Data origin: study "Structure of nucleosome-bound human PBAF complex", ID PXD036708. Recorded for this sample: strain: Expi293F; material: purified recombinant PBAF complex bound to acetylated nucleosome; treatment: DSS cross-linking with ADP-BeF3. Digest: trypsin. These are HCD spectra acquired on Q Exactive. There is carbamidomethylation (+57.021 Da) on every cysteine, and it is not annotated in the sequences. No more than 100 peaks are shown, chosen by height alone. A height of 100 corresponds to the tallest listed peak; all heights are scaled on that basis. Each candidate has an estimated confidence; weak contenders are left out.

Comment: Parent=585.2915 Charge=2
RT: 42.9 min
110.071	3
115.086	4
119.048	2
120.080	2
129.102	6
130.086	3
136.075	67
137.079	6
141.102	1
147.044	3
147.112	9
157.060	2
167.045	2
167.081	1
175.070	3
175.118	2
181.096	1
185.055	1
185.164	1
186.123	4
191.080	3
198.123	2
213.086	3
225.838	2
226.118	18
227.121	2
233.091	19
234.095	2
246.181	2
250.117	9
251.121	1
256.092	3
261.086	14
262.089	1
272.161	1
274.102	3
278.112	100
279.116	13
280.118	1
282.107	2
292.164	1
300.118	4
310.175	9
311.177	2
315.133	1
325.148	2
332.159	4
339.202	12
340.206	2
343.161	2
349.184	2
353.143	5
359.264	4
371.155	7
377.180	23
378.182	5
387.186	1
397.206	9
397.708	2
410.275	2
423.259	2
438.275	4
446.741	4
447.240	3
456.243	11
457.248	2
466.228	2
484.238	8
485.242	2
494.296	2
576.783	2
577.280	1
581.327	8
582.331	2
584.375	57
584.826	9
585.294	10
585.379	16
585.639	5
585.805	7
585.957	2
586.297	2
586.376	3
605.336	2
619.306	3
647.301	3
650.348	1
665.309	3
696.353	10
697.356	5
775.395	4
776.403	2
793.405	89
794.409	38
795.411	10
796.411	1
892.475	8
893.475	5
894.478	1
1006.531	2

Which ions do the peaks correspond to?
* 129.102 = y1-H2O
* 130.086 = y1-NH3
* 136.075 = Imm-Y
* 137.079 = Imm-Y 13C
* 147.112 = y1
* 213.086 = internal PN(+0.98)
* 250.117 = a2
* 251.121 = a2 13C
* 256.092 = internal N(+0.98)SA-H2O
* 261.086 = b2-NH3
* 262.089 = b2-NH3 13C
* 272.161 = internal SAI
* 274.102 = internal N(+0.98)SA
* 278.112 = b2
* 279.116 = b2 13C
* 280.118 = b2 13C2
* 282.107 = internal PN(+0.98)S-H2O
* 292.164 = y2-H2O
* 300.118 = internal PN(+0.98)S
* 310.175 = y2
* 311.177 = y2 13C
* 349.184 = a3
* 371.155 = internal PN(+0.98)SA
* 377.180 = b3
* 378.182 = b3 13C
* 387.186 = internal N(+0.98)SAI
* 397.206 = y7++
* 397.708 = y7++ 13C
* 423.259 = y3
* 446.741 = y8++
* 447.240 = y8++ 13C
* 484.238 = internal PN(+0.98)SAI
* 485.242 = internal PN(+0.98)SAI 13C
* 494.296 = y4
* 576.783 = parent-NH3++
* 577.280 = parent-NH3++ 13C
* 581.327 = y5
* 582.331 = y5 13C
* 585.294 = parent++
* 647.301 = internal PN(+0.98)SAIY
* 696.353 = y6
* 697.356 = y6 13C
* 775.395 = y7-H2O
* 776.403 = y7-H2O 13C
* 793.405 = y7
* 794.409 = y7 13C
* 795.411 = y7 13C2
* 796.411 = y7 13C3
* 892.475 = y8
* 893.475 = y8 13C
* 894.478 = y8 13C2

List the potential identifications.
YNVPN(+0.98)SAIYK [0.99]

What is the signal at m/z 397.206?
The ion observed at m/z 397.206 is y7++. It represents the last 7 residues (PNSAIYK), charge 2+.